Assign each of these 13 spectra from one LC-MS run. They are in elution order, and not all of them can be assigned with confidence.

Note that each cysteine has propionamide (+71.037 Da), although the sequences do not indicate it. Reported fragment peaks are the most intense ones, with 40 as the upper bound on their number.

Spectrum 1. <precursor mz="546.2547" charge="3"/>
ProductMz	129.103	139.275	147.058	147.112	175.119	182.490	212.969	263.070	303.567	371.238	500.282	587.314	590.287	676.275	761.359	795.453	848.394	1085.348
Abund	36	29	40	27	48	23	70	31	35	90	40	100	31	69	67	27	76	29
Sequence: TDKDSEISCSEPVR
Assignment confidence: confident
Fragment matches: y1 175.12, y3 371.24, y4 500.28, y5 587.31, b6 676.28, y6 761.36, y7 848.39

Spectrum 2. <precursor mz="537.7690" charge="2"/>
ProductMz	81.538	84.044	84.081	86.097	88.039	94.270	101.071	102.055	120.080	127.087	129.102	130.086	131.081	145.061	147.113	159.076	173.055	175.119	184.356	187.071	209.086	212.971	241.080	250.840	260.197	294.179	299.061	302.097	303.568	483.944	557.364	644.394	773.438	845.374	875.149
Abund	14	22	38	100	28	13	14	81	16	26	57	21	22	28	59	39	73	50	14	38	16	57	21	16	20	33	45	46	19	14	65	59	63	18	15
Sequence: DGEESPTVLK
Assignment confidence: confident
Fragment matches: imm E-H2O 84.04, imm K-NH3 84.08, imm L/I 86.10, a1 88.04, imm E 102.06, y1-H2O 129.10, y1-NH3 130.09, a2 145.06, y1 147.11, GE-CO internal 159.08, b2 173.06, GE internal 187.07, y2 260.20, b3 302.10, y5 557.36, y6 644.39, y7 773.44

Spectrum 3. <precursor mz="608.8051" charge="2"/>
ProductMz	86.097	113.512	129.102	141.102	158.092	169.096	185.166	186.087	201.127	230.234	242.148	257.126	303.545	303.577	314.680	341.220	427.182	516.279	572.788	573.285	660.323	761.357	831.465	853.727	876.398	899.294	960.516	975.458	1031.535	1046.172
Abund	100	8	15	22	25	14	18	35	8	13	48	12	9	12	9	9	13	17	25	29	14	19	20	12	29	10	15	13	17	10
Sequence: GAIVDTSPDVDK
Assignment confidence: fairly confident
Fragment matches: imm L/I 86.10, y1-H2O 129.10, b3 242.15, b4 341.22, PDVD internal 427.18, y5 573.29, y6 660.32, y7 761.36, y8 876.40, y9 975.46

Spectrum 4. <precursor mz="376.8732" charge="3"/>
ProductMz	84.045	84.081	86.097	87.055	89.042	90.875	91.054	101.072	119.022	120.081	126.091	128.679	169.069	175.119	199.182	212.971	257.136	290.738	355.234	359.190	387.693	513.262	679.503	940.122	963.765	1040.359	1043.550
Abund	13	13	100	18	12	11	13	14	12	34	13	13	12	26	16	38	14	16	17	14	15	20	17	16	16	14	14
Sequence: IIQFNPGPDK
Assignment confidence: leaning
Fragment matches: imm Q-NH3 84.05, imm K-NH3 84.08, imm L/I 86.10, imm N 87.06, imm Q 101.07, imm F 120.08, a2 199.18, y5(2+) 257.14, b3 355.23, y3 359.19, y7(2+) 387.69, y5 513.26

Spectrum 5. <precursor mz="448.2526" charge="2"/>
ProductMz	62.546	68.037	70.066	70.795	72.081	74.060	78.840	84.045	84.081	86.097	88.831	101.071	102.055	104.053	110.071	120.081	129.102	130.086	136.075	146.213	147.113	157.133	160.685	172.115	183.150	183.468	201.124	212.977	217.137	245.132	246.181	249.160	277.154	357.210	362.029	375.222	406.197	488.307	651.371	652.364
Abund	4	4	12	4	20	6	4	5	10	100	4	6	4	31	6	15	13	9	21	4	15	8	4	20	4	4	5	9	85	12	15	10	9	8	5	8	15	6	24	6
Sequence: MIYIEVK
Assignment confidence: confident
Fragment matches: imm V 72.08, imm E-H2O 84.05, imm K-NH3 84.08, imm L/I 86.10, imm E 102.06, imm M 104.05, y1-H2O 129.10, y1-NH3 130.09, imm Y 136.08, y1 147.11, a2 217.14, b2 245.13, y2 246.18, IY-CO internal 249.16, IY internal 277.15, y3-H2O 357.21, y3 375.22, YIE internal 406.20, y4 488.31, y5 651.37

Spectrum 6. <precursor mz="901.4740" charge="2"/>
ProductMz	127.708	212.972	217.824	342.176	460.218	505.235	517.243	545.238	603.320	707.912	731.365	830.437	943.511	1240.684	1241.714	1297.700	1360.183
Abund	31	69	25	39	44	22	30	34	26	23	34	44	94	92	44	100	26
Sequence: LGGNYGPTVLVQQEAQK
Assignment confidence: fairly confident
Fragment matches: b4 342.18, b5 505.24, b6-NH3 545.24, y5 603.32, y6 731.37, y7 830.44, y8 943.51, y11 1240.68, y12 1297.70

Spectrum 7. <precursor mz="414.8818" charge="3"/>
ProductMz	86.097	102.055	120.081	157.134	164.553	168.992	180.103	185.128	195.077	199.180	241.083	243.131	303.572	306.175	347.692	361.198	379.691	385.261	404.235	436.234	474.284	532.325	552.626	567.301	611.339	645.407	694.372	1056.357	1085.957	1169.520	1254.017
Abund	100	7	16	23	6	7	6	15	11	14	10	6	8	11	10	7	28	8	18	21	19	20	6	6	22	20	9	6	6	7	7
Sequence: EELLM[Oxidation]HLWR
Assignment confidence: confident
Fragment matches: imm L/I 86.10, a1 102.06, b2-H2O 241.08, EL internal 243.13, y4(2+) 306.18, y5-CH4SO(2+) 347.69, y2 361.20, y5(2+) 379.69, y6-CH4SO(2+) 404.24, y6(2+) 436.23, y3 474.28, y4 611.34

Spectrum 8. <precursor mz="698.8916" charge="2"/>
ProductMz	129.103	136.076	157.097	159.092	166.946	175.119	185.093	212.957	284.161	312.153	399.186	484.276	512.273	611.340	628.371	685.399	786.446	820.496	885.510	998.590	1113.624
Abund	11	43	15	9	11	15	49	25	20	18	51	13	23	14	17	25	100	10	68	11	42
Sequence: SPVDLVTGGISPVR
Assignment confidence: confident
Fragment matches: a2 157.10, y1 175.12, b2 185.09, b3 284.16, PVD internal 312.15, b4 399.19, a5 484.28, b5 512.27, b6 611.34, y6 628.37, y7 685.40, y8 786.45, y9 885.51, y10 998.59, y11 1113.62

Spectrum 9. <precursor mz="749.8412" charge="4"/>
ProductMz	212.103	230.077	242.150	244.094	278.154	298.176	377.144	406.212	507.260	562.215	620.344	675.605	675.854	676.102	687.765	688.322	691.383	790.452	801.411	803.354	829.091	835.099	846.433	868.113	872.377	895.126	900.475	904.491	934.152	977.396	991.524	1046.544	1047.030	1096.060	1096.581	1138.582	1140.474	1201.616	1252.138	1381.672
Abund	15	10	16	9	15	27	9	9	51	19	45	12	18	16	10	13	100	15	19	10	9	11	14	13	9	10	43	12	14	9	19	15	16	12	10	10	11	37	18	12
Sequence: VAAPEGYDCYFDNVGGEFSNVAITQMK
Assignment confidence: confident
Fragment matches: DN internal 230.08, b3 242.15, GGE internal 244.09, y2 278.15, FDN internal 377.14, y3 406.21, y4 507.26, PEGYD internal 562.22, y5 620.34, b7 688.32, y6 691.38, y7 790.45, b8 803.35, y8 904.49, b9 977.40, y9 991.52, y10 1138.58, b10 1140.47, y13 1381.67

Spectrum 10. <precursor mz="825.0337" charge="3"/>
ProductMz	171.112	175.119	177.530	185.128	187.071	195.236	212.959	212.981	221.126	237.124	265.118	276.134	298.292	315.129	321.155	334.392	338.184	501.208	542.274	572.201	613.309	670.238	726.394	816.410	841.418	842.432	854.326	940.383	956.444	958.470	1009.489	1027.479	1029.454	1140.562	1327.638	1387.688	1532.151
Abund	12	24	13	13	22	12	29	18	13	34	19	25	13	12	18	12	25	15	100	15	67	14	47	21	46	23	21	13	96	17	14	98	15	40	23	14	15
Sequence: TYEM[Oxidation]ETTFQGELADDLAGFYR
Assignment confidence: confident
Fragment matches: y1 175.12, LA internal 185.13, GE internal 187.07, a2 237.12, b2 265.12, FQ internal 276.13, QGE internal 315.13, y2-NH3 321.16, y2 338.18, y4 542.27, y5 613.31, b5 670.24, y6 726.39, y7 841.42, b7-H2O 854.33, y8 956.44, y9 1027.48, y10 1140.56

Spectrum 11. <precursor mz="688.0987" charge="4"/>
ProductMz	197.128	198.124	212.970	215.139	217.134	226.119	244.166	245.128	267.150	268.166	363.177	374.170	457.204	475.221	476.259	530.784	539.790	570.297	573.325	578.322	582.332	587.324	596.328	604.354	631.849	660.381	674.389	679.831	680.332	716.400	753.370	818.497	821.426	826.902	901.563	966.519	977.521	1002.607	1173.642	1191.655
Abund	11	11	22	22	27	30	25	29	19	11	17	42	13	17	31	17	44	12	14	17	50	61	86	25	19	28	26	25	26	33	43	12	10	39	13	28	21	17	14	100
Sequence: GSGLDSPVAVTIFFGANDSALKDENPK
Assignment confidence: tentative
Fragment matches: y2 244.17, y13(2+) 679.83, y13(2+) iso1 680.33, y14(2+) 753.37, y15(2+) 826.90

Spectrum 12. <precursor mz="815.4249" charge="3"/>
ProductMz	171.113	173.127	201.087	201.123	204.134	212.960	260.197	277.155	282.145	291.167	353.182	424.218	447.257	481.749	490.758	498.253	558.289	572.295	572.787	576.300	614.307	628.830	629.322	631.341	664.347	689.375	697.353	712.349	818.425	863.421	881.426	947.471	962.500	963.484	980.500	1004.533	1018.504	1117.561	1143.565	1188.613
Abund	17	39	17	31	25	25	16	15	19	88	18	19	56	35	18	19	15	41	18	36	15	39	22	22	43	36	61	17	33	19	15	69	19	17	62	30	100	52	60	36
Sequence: SPELAAQPSVYLAVAEELEGVSGK
Assignment confidence: confident
Fragment matches: AV internal 171.11, AE internal 201.09, y2 204.13, YL internal 277.16, y3 291.17, y5 447.26, b5 498.25, y6-H2O 558.29, y6 576.30, PSVYLA internal 631.34, y7 689.38, b7 697.35, y8 818.43, b9-H2O 863.42, b9 881.43, y9 947.47, b10-H2O 962.50, b10-NH3 963.48, b10 980.50, y10 1018.50, y11 1117.56, b11 1143.57, y12 1188.61

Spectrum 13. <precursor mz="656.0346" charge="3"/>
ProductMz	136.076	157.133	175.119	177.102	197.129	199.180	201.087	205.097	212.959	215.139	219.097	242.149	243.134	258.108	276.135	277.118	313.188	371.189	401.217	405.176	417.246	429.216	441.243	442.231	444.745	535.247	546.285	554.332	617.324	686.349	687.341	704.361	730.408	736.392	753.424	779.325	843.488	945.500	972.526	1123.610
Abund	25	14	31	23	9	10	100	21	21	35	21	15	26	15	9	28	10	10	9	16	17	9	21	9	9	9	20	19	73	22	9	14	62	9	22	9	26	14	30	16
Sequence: LAQQIQALQELIAELER
Assignment confidence: confident
Fragment matches: a2 157.13, y1 175.12, AE internal 201.09, EL-CO internal 215.14, QI internal 242.15, EL internal 243.13, QE internal 258.11, b3 313.19, LQE internal 371.19, y3 417.25, b4 441.24, ALQE internal 442.23, y4 546.29, b5 554.33, y5 617.32, y6 730.41, b7-NH3 736.39, b7 753.42, y7 843.49, y8 972.53, b10 1123.61

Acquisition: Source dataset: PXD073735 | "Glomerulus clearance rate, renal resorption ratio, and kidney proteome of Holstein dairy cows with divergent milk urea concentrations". The sample was obtained from Bos taurus. Sample conditions: strain: German Holstein; material: kidney cortex and medulla; medium: total mixed ration, 15% crude protein. The digesting enzyme was trypsin. Instrument of acquisition: Q Exactive HF.